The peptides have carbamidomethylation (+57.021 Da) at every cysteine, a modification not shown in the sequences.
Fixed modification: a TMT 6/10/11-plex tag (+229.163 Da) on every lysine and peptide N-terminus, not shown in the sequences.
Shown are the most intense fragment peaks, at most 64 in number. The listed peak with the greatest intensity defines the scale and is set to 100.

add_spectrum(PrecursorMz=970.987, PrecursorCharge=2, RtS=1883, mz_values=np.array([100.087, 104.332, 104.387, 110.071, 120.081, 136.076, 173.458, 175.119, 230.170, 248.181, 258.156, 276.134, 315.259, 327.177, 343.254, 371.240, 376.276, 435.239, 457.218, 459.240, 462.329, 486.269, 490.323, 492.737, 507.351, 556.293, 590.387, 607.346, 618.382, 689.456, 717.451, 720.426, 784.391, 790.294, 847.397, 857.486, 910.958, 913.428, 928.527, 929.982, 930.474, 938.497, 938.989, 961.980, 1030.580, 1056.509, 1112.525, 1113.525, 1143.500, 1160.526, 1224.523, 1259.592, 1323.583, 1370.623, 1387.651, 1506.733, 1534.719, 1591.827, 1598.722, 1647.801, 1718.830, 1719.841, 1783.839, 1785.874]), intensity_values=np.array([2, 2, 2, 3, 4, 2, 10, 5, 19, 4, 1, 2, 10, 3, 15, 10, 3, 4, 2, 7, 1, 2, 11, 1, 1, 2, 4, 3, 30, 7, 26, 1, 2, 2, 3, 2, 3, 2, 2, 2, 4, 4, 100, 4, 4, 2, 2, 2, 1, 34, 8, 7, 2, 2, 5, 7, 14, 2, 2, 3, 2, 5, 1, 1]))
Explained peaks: y1 +R at 175.119; y3 +IM(ox) at 435.239; y10 at 1224.523; y11 +V at 1323.583; y13 +FQ at 1598.722; b1 +I at 343.254; b2 +F at 490.323; b3 +Q at 618.382; b4 +V at 717.451; b7 +PSE at 1030.580; b11 at 1506.733; y2-CH4SO at 258.156; y3-CH4SO at 371.240; y4-CH4SO at 486.269; y7-CH4SO at 847.397; y10-CH4SO at 1160.526; y11-CH4SO at 1259.592; y12-CH4SO at 1387.651; y13-CH4SO at 1534.719; a1 at 315.259; a2 at 462.329; a3 at 590.387; a4 at 689.456; p-CH4SO^2+ at 938.989; p-H2O^2+ at 961.980; immonium F at 120.081; whole tag at 230.170
Interpretation: IFQVPSEMTEDIM(ox)R
Certainty: very strong
Chemical formula: C81[13C]4H138N19[15N]O27S2
Share of listed intensity explained: 78%
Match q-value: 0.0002
Protein match: Spermatogenesis-associated protein 19, mitochondrial (SPATA19, Q7Z5L4)
Protein's organism: Homo sapiens
Neutral mass: 1939.959 Da
Stretches of unproven order: P5-E7, M8-D11, I12-M13

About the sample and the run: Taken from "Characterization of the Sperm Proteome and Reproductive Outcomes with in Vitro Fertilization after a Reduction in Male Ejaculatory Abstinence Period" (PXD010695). Material from Homo sapiens was analysed. Conditions of this sample: material: sperm from semen; clinical group: normal. Protease: trypsin. Peptides were fragmented with HCD and the spectra were recorded on Orbitrap Fusion.